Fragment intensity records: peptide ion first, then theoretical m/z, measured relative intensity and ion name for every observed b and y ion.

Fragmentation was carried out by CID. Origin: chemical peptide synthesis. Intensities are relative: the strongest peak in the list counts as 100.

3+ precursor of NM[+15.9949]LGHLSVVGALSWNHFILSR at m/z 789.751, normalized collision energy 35
244.663	1	y4++
262.086	7	b2
262.151	7	y2
285.129	1	b5++
318.197	1	y5++
341.671	1	b6++
375.170	7	b3
375.235	7	y3
385.187	1	b7++
386.727	3	y6++
432.191	3	b4
443.748	6	y7++
484.255	1	b9++
488.319	10	y4
512.766	5	b10++
536.788	4	y8++
548.284	5	b11++
569.250	4	b5
580.304	17	y9++
635.388	12	y5
636.846	9	y10++
672.365	4	y11++
682.334	8	b6
700.875	9	y12++
741.382	5	b14++
750.410	9	y13++
772.446	100	y6
799.944	1	y14++
866.933	8	b16++
868.435	6	b8
886.489	15	y7
900.002	27	y16++
967.503	5	b9
1024.524	4	b10
1072.569	13	y8
1095.562	6	b11
1097.067	6	b20++
1127.102	1	y20++
1159.601	18	y9
1208.646	4	b12
1272.685	4	y10
1295.678	2	b13
1343.722	1	y11
1400.743	5	y12
1481.757	1	b14
1499.812	1	y13
1595.800	1	b15
1598.880	1	y14
1685.912	1	y15
1732.859	1	b16

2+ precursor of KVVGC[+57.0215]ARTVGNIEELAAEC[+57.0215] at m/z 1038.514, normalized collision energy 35
308.091	1	y2
327.239	1	b3
379.128	2	y3
384.261	1	b4
450.165	4	y4
486.276	1	b9++
544.291	2	b5
563.249	4	y5
571.809	1	b11++
615.328	2	b6
628.351	4	b12++
692.292	4	y6
692.872	5	b13++
731.354	1	y13++
757.393	14	b14++
771.429	6	b7
813.935	28	b15++
821.335	4	y7
846.888	1	y15++
849.454	60	b16++
872.477	4	b8
884.972	43	b17++
924.933	2	y17++
934.419	2	y8
949.494	100	b18++
971.545	19	b9
974.467	3	y18++
1028.567	4	b10
1048.462	1	y9
1105.483	2	y10
1142.610	8	b11
1204.551	1	y11
1255.694	16	b12
1305.599	1	y12
1384.737	15	b13
1461.700	3	y13
1513.779	14	b14
1532.737	3	y14
1626.863	12	b15
1692.768	1	y15
1697.900	6	b16
1749.789	5	y16
1768.937	4	b17
1848.858	2	y17
1897.980	1	b18
1947.926	1	y18

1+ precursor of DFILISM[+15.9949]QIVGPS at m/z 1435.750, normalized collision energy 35
472.277	1	y5
489.271	2	b4
600.335	1	y6
602.355	3	b5
689.387	1	b6
747.371	1	y7
834.403	5	y8
836.422	3	b7
947.487	2	y9
964.481	19	b8
1060.571	5	y10
1077.565	64	b9
1173.655	1	y11
1176.633	100	b10
1233.655	82	b11
1320.723	1	y12
1330.708	4	b12

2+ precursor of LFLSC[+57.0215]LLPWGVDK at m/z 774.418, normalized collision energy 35
261.160	5	b2
262.140	3	y2
351.184	1	y6++
361.208	2	y3
374.244	3	b3
407.727	1	y7++
418.230	4	y4
461.276	3	b4
464.269	1	y8++
544.284	2	y9++
604.309	3	y5
621.307	4	b5
644.342	12	y11++
701.362	100	y6
717.876	5	y12++
734.391	17	b6
814.446	29	y7
847.475	40	b7
927.530	13	y8
944.527	1	b8
1087.560	13	y9
1130.607	4	b9
1174.593	23	y10
1187.628	1	b10
1286.697	9	b11
1287.677	14	y11
1401.724	2	b12
1434.745	1	y12

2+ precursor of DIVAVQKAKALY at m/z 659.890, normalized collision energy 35
229.118	21	b2
295.165	9	y2
328.187	31	b3
347.218	1	y6++
366.202	3	y3
399.224	42	b4
411.248	3	y7++
413.245	1	b8++
460.782	16	y8++
477.293	4	b9++
494.297	19	y4
496.300	22	y9++
498.292	23	b5
512.811	41	b10++
545.835	50	y10++
565.334	13	y5
569.353	100	b11++
602.377	16	y11++
626.351	10	b6
693.429	17	y6
754.446	2	b7
821.488	23	y7
825.483	14	b8
920.556	24	y8
953.578	22	b9
991.594	37	y9
1024.615	17	b10
1090.662	12	y10
1137.699	12	b11

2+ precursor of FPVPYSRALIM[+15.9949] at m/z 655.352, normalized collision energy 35
245.128	15	b2
279.137	5	y2
310.183	1	y5++
344.197	19	b3
392.221	1	y3
424.227	1	b7++
435.231	1	y7++
441.250	1	b4
459.745	1	b8++
463.258	1	y4
483.758	20	y8++
516.287	3	b9++
533.292	14	y9++
572.829	10	b10++
581.818	4	y10++
604.313	1	b5
619.360	2	y5
691.345	1	b6
706.392	3	y6
847.446	1	b7
869.455	4	y7
918.483	1	b8
966.508	100	y8
1031.567	8	b9
1065.576	8	y9
1144.651	10	b10
1162.629	1	y10

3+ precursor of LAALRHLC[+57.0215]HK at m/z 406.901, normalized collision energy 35
147.113	2	y1
185.128	11	b2
256.166	1	b3
263.179	1	b5++
279.147	1	y4++
284.172	1	y2
331.708	3	b6++
347.676	1	y5++
369.250	3	b4
388.250	2	b7++
425.727	1	y6++
444.202	2	y3
468.266	1	b8++
482.269	8	y7++
517.787	100	y8++
525.351	1	b5
536.795	12	b9++
553.306	30	y9++
557.286	2	y4
662.410	1	b6
694.345	1	y5
775.494	1	b7
850.446	1	y6
935.524	1	b8

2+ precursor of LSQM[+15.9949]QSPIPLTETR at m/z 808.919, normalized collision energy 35
276.167	4	y2
329.182	1	b3
405.209	4	y3
415.243	1	y7++
463.769	1	y8++
476.217	3	b4
506.257	11	y4
507.285	2	y9++
571.314	1	y10++
604.276	5	b5
619.341	1	y5
644.832	2	y11++
691.308	9	b6
708.861	7	y12++
716.394	100	y6
752.377	3	y13++
788.361	1	b7
829.478	1	y7
901.445	41	b8
926.531	36	y8
998.498	1	b9
1013.563	19	y9
1111.582	7	b10
1141.621	6	y10
1212.629	3	b11
1288.657	4	y11
1341.672	2	b12
1416.715	1	y12
1442.720	2	b13
1503.747	1	y13

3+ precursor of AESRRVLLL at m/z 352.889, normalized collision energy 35
132.102	7	y1
201.087	1	b2
245.186	1	y2
288.119	1	b3
307.223	3	y5++
406.741	8	b7++
428.790	9	y7++
444.220	1	b4
457.338	1	y4
463.283	100	b8++
493.311	2	y8++
600.321	1	b5
613.440	1	y5
699.390	1	b6
812.474	1	b7

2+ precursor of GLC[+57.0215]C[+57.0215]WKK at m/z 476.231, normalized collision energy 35
147.113	11	y1
171.113	11	b2
275.208	7	y2
311.163	1	y4++
331.143	12	b3
391.178	98	y5++
403.178	1	b6++
447.720	21	y6++
461.287	13	y3
491.174	4	b4
621.318	51	y4
677.253	22	b5
781.348	100	y5
805.348	7	b6
894.432	1	y6

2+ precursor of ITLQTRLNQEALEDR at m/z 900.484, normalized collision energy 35
290.146	21	y2
328.223	1	b3
413.761	1	b7++
419.188	5	y3
456.282	2	b4
532.273	9	y4
534.812	2	b9++
544.273	1	y9++
557.329	2	b5
599.333	2	b10++
603.310	53	y5
622.323	2	y10++
634.852	2	b11++
672.847	4	y11++
691.394	1	b12++
713.430	18	b6
732.352	13	y6
736.876	3	y12++
793.418	8	y13++
813.428	5	b14++
826.515	11	b7
860.411	12	y7
940.557	12	b8
974.454	23	y8
1068.616	16	b9
1087.538	37	y9
1197.659	60	b10
1243.639	1	y10
1268.696	16	b11
1344.687	1	y11
1381.780	17	b12
1472.745	1	y12
1510.822	55	b13
1625.849	100	b14

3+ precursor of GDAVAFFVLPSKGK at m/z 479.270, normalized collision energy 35
147.113	1	y1
173.056	14	b2
204.134	1	y2
210.134	1	y4++
244.093	14	b3
258.661	4	y5++
315.203	12	y6++
332.229	1	y3
343.161	14	b4
364.737	1	y7++
414.198	5	b5
419.261	1	y4
438.271	5	y8++
511.805	20	y9++
516.314	14	y5
561.267	1	b6
596.858	57	y11++
629.398	2	y6
632.377	100	y12++
645.348	2	b13++
689.890	1	y13++
708.335	1	b7
728.466	1	y7
807.404	1	b8
875.535	1	y8
920.488	1	b9
1017.540	1	b10
1022.603	1	y9